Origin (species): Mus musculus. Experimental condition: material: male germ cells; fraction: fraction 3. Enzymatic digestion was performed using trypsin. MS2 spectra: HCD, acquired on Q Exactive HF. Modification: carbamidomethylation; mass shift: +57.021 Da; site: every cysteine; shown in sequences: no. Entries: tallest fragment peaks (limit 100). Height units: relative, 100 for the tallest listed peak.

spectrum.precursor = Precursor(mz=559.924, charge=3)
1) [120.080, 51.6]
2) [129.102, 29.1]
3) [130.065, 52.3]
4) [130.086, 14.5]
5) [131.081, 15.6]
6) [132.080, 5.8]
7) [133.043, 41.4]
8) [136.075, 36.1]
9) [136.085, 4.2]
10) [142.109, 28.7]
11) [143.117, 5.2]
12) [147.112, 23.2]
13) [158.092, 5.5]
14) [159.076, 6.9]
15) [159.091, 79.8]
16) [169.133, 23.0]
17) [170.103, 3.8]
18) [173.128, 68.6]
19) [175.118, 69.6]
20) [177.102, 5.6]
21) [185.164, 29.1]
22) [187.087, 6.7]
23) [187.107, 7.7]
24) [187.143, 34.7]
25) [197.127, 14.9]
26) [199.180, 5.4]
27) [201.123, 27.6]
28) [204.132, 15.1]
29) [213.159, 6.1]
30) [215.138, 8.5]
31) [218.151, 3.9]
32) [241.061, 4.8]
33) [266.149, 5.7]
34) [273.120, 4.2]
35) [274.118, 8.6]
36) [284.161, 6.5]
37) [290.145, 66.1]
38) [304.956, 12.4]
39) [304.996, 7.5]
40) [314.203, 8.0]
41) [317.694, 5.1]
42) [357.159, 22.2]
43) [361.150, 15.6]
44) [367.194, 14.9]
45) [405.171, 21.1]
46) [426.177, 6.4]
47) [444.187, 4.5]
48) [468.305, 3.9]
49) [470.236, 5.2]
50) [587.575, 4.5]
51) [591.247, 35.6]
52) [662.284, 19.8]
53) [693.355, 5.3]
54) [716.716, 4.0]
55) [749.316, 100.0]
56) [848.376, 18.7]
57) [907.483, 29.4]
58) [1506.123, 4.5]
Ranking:
1. SLCPVSWVSAWDDR	99%
Modifications: only the fixed ones
Molecular formula: C74H108N20O23S
Monoisotopic mass: 1676.7617 Da
Cleavages seen: 9 of 13
Organism: Mus musculus
Neutral mass: 1676.750 Da
Order not fixed by the main ion series: S1-L2, P4-W7
Fragment annotation:
mz,ion
175.118,y1 +R
290.145,y2 +D
405.171,y3 +D
591.247,y4 +W
662.284,y5 +A
749.316,y6 +S
848.376,y7 +V
201.123,b2 +SL
361.150,b3 +C
158.092,y1-17
273.120,y2-17
173.128,a2
131.081,internal SA-28
159.076,internal SA
169.133,internal PV-28
187.107,internal VS
197.127,internal PV
274.118,internal LC
357.159,internal CPV
444.187,internal CPVS
470.236,internal LCPV
133.043,immonium C(cam)
159.091,immonium W